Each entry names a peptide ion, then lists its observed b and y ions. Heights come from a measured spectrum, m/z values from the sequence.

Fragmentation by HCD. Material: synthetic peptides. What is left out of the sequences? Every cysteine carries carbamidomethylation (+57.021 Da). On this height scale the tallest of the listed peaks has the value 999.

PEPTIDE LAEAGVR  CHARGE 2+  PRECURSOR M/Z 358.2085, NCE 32
175.119	290	y1
185.128	240	b2
274.187	30	y2
331.209	180	y3
402.246	629	y4
531.289	999	y5
602.326	999	y6

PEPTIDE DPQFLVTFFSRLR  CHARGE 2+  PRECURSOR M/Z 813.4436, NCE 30
175.119	20	y1
488.214	10	b4
601.298	10	b5
707.404	10	y11^2
755.930	999	y12^2
926.521	20	y7
1025.589	10	y8

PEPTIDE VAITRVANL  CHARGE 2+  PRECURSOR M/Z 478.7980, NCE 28
132.102	80	y1
171.113	410	b2
246.145	90	y2
284.197	30	b3
317.182	20	y3
385.245	20	b4
393.745	70	y7^2
413.251	20	b8^2
541.346	90	b5
572.352	90	y5
640.414	60	b6
673.399	619	y6
711.451	200	b7
786.483	999	y7
825.494	170	b8
857.520	559	y8

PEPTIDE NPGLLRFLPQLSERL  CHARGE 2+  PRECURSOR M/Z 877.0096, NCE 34
212.103	333	b2
269.124	333	b3
288.203	444	y2
382.208	222	b4
651.394	222	b6
771.462	222	y13^2
798.462	111	b7
811.462	999	b14^2
819.988	222	y14^2
842.473	999	y7
911.546	666	b8
955.557	222	y8
1102.625	555	y9
1136.657	222	b10
1249.742	111	b11
1465.816	222	b13

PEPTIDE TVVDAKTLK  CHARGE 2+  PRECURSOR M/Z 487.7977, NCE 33
147.113	80	y1
201.123	460	b2
260.197	30	y2
280.692	20	y5^2
300.192	20	b3
338.205	20	y6^2
361.245	150	y3
387.740	130	y7^2
415.219	10	b4
437.274	40	y8^2
489.340	50	y4
560.377	270	y5
675.404	440	y6
715.398	10	b7
774.472	999	y7
873.540	30	y8

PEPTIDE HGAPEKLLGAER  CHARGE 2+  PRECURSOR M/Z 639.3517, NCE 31
175.119	100	y1
195.088	490	b2
266.125	569	b3
304.162	10	y2
393.745	20	y7^2
432.220	70	y4
492.220	30	b5
506.793	170	y9^2
542.311	140	y10^2
545.304	80	y5
570.822	230	y11^2
620.315	20	b6
658.388	120	y6
733.399	10	b7
786.483	90	y7
846.483	30	b8
915.526	50	y8
974.542	10	b10
1012.579	999	y9
1083.616	290	y10
1103.584	40	b11
1140.637	350	y11

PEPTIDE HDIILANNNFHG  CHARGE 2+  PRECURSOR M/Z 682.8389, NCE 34
213.098	509	y2
253.093	999	b2
360.167	90	y3
366.177	519	b3
446.238	20	b8^2
474.210	50	y4
479.261	240	b4
503.259	20	b9^2
588.253	40	y5
592.345	110	b5
663.382	70	b6
702.295	90	y6
773.333	120	y7
777.425	40	b7
886.417	120	y8
891.468	30	b8
999.501	80	y9
1005.511	40	b9
1112.585	80	y10
1152.580	40	b10
1227.612	40	y11

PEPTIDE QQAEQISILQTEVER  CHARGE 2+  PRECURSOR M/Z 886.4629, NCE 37
175.119	400	y1
257.124	160	b2
304.162	80	y2
328.162	70	b3
403.230	170	y3
457.204	70	b4
532.273	80	y4
585.263	30	b5
633.320	170	y5
761.379	230	y6
874.463	430	y7
987.547	200	y8
1074.579	999	y9
1187.663	380	y10
1315.722	230	y11
1444.764	160	y12
1515.801	330	y13

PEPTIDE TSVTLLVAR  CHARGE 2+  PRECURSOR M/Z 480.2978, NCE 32
175.119	110	y1
189.087	220	b2
246.156	50	y2
288.155	40	b3
345.224	150	y3
389.203	30	b4
458.309	380	y4
571.393	360	y5
672.440	999	y6
771.509	450	y7
858.541	110	y8

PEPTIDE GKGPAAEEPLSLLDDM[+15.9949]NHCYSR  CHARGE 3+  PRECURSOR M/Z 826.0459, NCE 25
186.124	500	b2
482.272	250	b6
820.364	999	y13^2
868.890	500	y14^2
1146.007	500	y20^2

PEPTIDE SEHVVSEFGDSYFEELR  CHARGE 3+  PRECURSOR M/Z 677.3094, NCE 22
175.119	70	y1
217.082	30	b2
288.203	70	y2
347.182	140	y5^2
354.141	20	b3
384.680	20	b7^2
417.246	130	y3
428.714	110	y6^2
453.209	70	b4
458.214	60	b8^2
472.230	70	y7^2
486.725	40	b9^2
529.743	20	y8^2
544.238	160	b10^2
546.288	400	y4
552.278	150	b5
558.254	30	y9^2
587.754	200	b11^2
631.788	90	y10^2
639.310	50	b6
669.286	90	b12^2
693.357	999	y5
739.825	20	y12^2
742.820	30	b13^2
768.352	190	b7
807.341	20	b14^2
856.420	290	y6
871.863	20	b15^2
915.421	110	b8
943.452	180	y7
972.442	70	b9
1058.479	80	y8
1087.469	100	b10
1115.500	120	y9
1174.501	130	b11
1337.564	40	b12

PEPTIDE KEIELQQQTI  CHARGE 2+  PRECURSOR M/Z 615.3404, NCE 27
132.102	300	y1
233.150	999	y2
258.145	100	b2
307.181	10	b5^2
361.208	160	y3
371.229	509	b3
435.240	250	b7^2
489.267	140	y4
499.269	260	b8^2
500.271	440	b4
549.793	699	b9^2
613.356	779	b5
617.325	120	y5
730.409	60	y6
741.414	809	b6
859.452	30	y7
869.473	599	b7
997.531	709	b8
1098.579	180	b9